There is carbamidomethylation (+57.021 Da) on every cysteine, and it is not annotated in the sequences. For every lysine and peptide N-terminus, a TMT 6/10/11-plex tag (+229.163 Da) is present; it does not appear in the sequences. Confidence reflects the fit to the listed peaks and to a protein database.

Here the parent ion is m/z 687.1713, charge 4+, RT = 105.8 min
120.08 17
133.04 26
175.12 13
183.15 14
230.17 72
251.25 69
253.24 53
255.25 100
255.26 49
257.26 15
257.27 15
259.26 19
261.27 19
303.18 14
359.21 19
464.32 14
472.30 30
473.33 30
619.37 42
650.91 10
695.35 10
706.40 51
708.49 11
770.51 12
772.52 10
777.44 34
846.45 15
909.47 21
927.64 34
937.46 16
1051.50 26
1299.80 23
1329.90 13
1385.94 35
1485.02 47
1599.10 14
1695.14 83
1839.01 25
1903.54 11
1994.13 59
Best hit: ELFSACNPIVTKPKPK
Posterior probability: 0.99
Other possibilities: none
Molecular formula: C115[13C]16H217N25[15N]4O31S; Calculated monoisotopic mass: 2744.6434 Da; Matched intensity: 50%; Protein: Heat shock protein 4b (A0A3Q2DAN5); Residues: 778-793; Protein's organism: Cyprinodon variegatus
Matched peaks: 1695.14 -> y9; 230.17 -> tag ion; 706.40 -> b4; 1485.02 -> y7; 619.37 -> b3; 1385.94 -> y6; 927.64 -> y4; 777.44 -> b5; 473.33 -> y2; 472.30 -> b2; 1051.50 -> b7; 133.04 -> imm(C(cam)); 909.47 -> a6; 359.21 -> b1; 120.08 -> imm(F); 937.46 -> b6; 464.32 -> y4^2+

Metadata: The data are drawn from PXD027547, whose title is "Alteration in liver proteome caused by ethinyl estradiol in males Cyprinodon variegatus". This one is from Cyprinodon variegatus. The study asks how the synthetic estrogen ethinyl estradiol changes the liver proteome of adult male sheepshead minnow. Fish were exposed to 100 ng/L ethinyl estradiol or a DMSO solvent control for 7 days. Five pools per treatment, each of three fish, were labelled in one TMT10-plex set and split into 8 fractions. Peptides were produced with trypsin as the protease. Instrument of acquisition: LTQ Orbitrap Elite.